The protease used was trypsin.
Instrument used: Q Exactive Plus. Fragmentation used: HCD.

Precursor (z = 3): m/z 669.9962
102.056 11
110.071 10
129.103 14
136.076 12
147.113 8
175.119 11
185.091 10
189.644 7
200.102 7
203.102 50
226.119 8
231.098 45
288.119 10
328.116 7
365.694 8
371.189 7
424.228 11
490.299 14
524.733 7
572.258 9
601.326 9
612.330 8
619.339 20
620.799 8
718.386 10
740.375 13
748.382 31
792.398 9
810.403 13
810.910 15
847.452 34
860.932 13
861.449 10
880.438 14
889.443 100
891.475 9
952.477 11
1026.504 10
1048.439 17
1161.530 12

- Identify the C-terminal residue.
  K, that is, lysine.

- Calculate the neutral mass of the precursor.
  Result 2006.967 Da; calc: (m/z − 1.00728) × 3.

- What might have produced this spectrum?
  1. TEGTSGEKEEIVEETK[+114.0429]K (99%)

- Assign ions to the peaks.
  Imm-E 102.056, y1-H2O+ 129.103, y1+ 147.113, a2+ 203.102, b2+ 231.098, b3+ 288.119, y5-H2O++ 365.694, y6++ 424.228, y3+ 490.299, b11-H2O++ 572.258, y4-H2O+ 601.326, y4+ 619.339, y5+ 748.382, y13++ 810.403, y13++ M+1 810.910, y6+ 847.452, y14++ 860.932, y15-H2O++ 880.438, y15++ 889.443, b10+ 1048.439, b11+ 1161.530